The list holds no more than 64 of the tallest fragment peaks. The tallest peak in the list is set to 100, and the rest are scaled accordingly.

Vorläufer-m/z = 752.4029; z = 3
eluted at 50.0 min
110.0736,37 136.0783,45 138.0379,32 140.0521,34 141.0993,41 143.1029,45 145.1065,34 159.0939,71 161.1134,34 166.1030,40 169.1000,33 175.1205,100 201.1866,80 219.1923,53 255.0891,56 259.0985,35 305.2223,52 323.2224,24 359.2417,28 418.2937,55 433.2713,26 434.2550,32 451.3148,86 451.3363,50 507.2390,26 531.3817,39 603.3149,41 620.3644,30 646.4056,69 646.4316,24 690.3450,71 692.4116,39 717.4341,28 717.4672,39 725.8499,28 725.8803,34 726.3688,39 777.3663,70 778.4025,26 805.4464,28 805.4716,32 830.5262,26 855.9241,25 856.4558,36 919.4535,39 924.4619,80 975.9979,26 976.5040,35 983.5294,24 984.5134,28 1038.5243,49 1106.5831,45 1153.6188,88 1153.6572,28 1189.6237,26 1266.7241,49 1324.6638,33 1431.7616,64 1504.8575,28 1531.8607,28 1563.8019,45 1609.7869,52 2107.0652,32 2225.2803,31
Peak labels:
  175.12 y1 +R
  359.24 y3 +AI
  805.47 y6 +LFW
  1106.58 y9 +GED
  1609.79 y13
  919.45 y15^2 +LD
  418.29 b1 +(+304.21)-L
  531.38 b2 +L
  646.41 b3 +D
  725.85 b10^2
  1563.80 b11 +L
  855.92 b12^2 +F
  984.51 b14^2 +WA
  1189.62 b8-NH3
  976.00 b14-NH3^2
  159.09 imm. W
  976.50 b14-NH3^2+i
Sequence: (+304.21)-LLDRESMGEDLFWAIR 99%
Modified residues: an iTRAQ 8-plex tag on the N-terminus; Chemical formula: C94[13C]7H159N26[15N]O29S; Calculated mass: 2254.1723 Da; Precursor mass error: +6.5 ppm; Cleavages seen: 10 of 15; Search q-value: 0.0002; Residues whose order the peaks leave open: R4-M7, G8-D10

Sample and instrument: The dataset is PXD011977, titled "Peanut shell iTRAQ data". Sample from Arachis hypogaea. The digestion used trypsin. Which instrument? TripleTOF 5600.